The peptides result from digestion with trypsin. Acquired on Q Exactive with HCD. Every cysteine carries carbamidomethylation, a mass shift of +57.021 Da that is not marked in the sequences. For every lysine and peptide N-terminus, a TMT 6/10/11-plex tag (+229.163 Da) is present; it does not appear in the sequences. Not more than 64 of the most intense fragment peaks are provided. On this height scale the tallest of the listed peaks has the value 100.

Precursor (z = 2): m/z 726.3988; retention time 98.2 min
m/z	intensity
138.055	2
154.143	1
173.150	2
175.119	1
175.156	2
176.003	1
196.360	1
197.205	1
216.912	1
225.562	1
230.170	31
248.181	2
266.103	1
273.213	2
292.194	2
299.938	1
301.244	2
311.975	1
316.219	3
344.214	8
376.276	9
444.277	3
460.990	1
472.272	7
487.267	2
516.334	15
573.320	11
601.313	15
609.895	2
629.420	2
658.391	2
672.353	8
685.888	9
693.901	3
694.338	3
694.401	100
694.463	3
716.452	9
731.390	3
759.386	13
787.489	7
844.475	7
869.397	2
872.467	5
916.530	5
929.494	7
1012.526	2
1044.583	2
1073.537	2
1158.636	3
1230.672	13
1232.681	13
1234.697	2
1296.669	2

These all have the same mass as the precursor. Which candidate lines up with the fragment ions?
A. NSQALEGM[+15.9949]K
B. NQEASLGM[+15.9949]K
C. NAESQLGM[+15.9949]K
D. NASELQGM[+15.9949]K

B fits best.

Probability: 99%
Assigned peaks: 230.17 -> intact tag; 316.22 -> a1; 344.21 -> b1; 376.28 -> y1; 444.28 -> a2; 472.27 -> b2; 516.33 -> y3-CH4SO; 573.32 -> a3; 601.31 -> b3; 629.42 -> y4-CH4SO; 672.35 -> b4; 694.40 -> p-CH4SO++; 716.45 -> y5-CH4SO; 731.39 -> a5; 759.39 -> b5; 787.49 -> y6-CH4SO; 844.48 -> a6; 872.47 -> b6; 916.53 -> y7-CH4SO; 929.49 -> b7; 1012.53 -> b8-CH4SO; 1044.58 -> y8-CH4SO